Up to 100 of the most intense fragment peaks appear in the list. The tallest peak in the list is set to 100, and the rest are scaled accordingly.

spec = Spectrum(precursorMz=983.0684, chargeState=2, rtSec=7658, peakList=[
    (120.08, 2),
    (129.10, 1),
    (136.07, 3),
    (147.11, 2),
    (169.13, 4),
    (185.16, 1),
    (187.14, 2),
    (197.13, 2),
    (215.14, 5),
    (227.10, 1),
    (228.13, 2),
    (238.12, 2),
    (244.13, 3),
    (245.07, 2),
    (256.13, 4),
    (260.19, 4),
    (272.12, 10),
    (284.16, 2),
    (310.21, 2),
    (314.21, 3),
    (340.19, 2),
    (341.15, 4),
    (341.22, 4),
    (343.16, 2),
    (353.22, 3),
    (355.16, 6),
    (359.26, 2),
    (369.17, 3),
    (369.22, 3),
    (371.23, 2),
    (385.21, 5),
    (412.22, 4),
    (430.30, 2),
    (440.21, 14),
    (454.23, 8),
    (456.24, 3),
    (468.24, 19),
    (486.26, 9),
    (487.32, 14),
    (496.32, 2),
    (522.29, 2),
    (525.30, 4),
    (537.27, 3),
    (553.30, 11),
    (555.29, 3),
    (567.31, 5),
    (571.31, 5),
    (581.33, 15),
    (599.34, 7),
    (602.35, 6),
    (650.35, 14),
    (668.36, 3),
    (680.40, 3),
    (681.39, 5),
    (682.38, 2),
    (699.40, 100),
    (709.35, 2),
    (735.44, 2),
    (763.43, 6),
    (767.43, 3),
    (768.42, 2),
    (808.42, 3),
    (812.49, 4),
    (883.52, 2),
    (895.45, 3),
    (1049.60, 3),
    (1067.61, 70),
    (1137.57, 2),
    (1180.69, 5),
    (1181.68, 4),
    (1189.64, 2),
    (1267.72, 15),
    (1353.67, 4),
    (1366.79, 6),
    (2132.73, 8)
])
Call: DGVLTLVSLPSAIPN(deam)GAVIK (prob. 99%)
Modified residues: deamidation on N15
Calculated monoisotopic mass: 1964.1194 Da
Precursor mass error: +1.5 ppm
Backbone bonds with an ion: 16 of 19
From protein: Methionine--tRNA ligase (metG, P67578)
Position in protein: 638-657
Neutral mass: 1964.122 Da
Peak labels: 129.10 [y1-H2O] | 147.11 [y1] | 187.14 [int LT-CO] | 197.13 [int LT-H2O] | 215.14 [int LT] | 228.13 [int GAV] | 238.12 [int PSA-H2O] | 244.13 [a3] | 256.13 [int PSA] | 260.19 [y2] | 272.12 [b3] | 314.21 [int VLT] | 341.15 [int PN(deam)GA] | 341.22 [int GAVI] | 359.26 [y3] | 371.23 [int GVLT] | 385.21 [b4] | 430.30 [y4] | 440.21 [int PN(deam)GAV] | 468.24 [b5-H2O] | 486.26 [b5] | 487.32 [y5] | 525.30 [y11-H2O(2+)] | 553.30 [int PN(deam)GAVI] | 581.33 [b6-H2O] | 599.34 [b6] | 602.35 [y6] | 680.40 [b7-H2O] | 682.38 [y7-NH3] | 699.40 [y7] | 767.43 [b8-H2O] | 812.49 [y8] | 883.52 [y9] | 1049.60 [y11-H2O] | 1067.61 [y11] | 1180.69 [y12] | 1267.72 [y13] | 1366.79 [y14]

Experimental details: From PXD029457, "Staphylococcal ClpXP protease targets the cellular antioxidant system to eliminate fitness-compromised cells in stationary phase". Taxonomy: Staphylococcus aureus. Protein digestion was performed with trypsin. The measurements were made on Orbitrap Fusion Lumos.